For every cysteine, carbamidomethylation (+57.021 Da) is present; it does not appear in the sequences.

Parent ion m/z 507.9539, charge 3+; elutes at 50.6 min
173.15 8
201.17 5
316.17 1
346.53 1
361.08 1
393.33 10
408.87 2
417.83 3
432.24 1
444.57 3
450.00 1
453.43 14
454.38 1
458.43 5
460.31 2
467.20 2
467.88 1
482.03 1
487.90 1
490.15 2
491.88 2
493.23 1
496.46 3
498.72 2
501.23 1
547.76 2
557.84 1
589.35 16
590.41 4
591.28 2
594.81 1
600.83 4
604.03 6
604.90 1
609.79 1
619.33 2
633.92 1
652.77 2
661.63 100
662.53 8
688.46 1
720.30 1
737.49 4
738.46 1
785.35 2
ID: SIDIHGNPVEVITK
Chance of being right: 99%
Matched intensity: 70% | Backbone bonds with an ion: 6 of 13 | Precursor neutral mass: 1520.840 Da | Stretches of unproven order: S1-I2, I4-N7, V11-K14
Explained peaks: a2 = 173.15 | b2 = 201.17 | y7(2+) = 393.33 | b8(2+) = 417.83 | b9-H2O(2+) = 458.43 | y4 = 460.31 | y5 = 589.35 | y5 M+1 = 590.41 | y11(2+) = 604.03 | y12(2+) = 661.63 | b7 = 737.49 | b7 M+1 = 738.46 | y7 = 785.35

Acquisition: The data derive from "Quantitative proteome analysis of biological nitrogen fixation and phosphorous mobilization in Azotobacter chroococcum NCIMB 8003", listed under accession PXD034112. Conditions of this sample: organism: Azotobacter chroococcum; strain: NCIMB 8003; material: cells. Protease for the digest: trypsin. Note that the data were acquired on Orbitrap Fusion with CID fragmentation. MS2 resolution: low (0.5 m/z tolerance).